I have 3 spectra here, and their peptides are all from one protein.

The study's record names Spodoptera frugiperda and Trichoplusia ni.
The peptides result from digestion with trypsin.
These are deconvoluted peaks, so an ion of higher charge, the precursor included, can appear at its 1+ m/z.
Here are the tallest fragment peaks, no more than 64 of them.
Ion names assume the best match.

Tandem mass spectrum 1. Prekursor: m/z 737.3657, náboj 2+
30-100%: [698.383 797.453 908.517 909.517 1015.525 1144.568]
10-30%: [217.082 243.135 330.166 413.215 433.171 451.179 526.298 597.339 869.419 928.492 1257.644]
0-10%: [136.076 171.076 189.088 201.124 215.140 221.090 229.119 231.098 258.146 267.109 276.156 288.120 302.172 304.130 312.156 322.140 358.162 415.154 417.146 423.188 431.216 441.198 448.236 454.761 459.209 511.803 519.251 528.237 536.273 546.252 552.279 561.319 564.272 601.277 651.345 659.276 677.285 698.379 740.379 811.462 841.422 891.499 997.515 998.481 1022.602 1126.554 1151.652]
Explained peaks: 276.16 y2 +EK; 413.22 y3 +H; 526.30 y4 +L; 597.34 y5 +A; 698.38 y6 +T; 797.45 y7 +V; 928.49 y8 +M; 1015.53 y9 +S; 1144.57 y10 +E; 1257.64 y11 +L; 217.08 b2 +TD; 330.17 b3 +L; 459.21 b4 +E; 677.29 b6 +SM; 258.15 y2-H2O; 997.52 y9-H2O; 1126.55 y10-H2O; 564.27 y10-NH3 2+; 312.16 b3-H2O; 441.20 b4-H2O; 659.28 b6-H2O; 189.09 a2; 302.17 a3; 431.22 a4; 201.12 int(VT); 215.14 int(LE-CO); 229.12 int(DL); 243.14 int(LE); 267.11 int(HE); 358.16 int(DLE)
Hits:
1. TDLESMVTALHEK [99%]

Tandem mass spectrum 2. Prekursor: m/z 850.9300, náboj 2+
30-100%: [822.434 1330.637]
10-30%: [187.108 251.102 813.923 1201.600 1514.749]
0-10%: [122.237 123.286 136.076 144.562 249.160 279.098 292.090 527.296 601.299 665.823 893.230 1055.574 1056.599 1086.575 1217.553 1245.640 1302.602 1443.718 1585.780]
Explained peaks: 187.11 y2 +AP; 527.30 b4; 1086.58 b9; 1201.60 b10 +D; 601.30 b10 2+; 1330.64 b11 +E; 665.82 b11 2+; 1443.72 b12 +L; 1514.75 b13 +A; 1585.78 b14 +A; 249.16 a2; 136.08 immonium Y
Hits:
1. LYLHPGLYEDELAAP [99%]

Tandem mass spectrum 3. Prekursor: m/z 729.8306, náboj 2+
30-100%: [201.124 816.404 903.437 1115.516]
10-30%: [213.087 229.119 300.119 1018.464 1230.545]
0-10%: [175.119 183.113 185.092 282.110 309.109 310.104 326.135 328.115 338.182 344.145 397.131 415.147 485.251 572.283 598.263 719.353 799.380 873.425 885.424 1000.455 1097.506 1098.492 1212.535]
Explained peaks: 175.12 y1 +R; 338.18 y2 +Y; 485.25 y3 +F; 572.28 y4 +S; 719.35 y5 +F; 816.40 y6 +P; 903.44 y7 +S; 1018.46 y8 +D; 1115.52 y9 +P; 1230.55 y10 +D; 229.12 b2 +DL; 344.15 b3 +D; 799.38 y6-NH3; 885.42 y7-H2O; 1000.46 y8-H2O; 1097.51 y9-H2O; 1098.49 y9-NH3; 1212.54 y10-H2O; 326.14 b3-H2O; 201.12 a2; 185.09 int(SP); 213.09 int(DP); 282.11 int(PDS-H2O); 300.12 int(PDS); 328.12 int(DPD); 415.15 int(DPDS)
Hits:
1. DLDPDSPFSFYR [99%]

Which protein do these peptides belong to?
Caspase Dronc (LOC113504482, A0A2H4WW93, Trichoplusia ni).

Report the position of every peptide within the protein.
TDLESMVTALHEK (20-32), DLDPDSPFSFYR (87-98), LYLHPGLYEDELAAP (438-452).

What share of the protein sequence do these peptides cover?
They cover 40 of 452 residues (9%).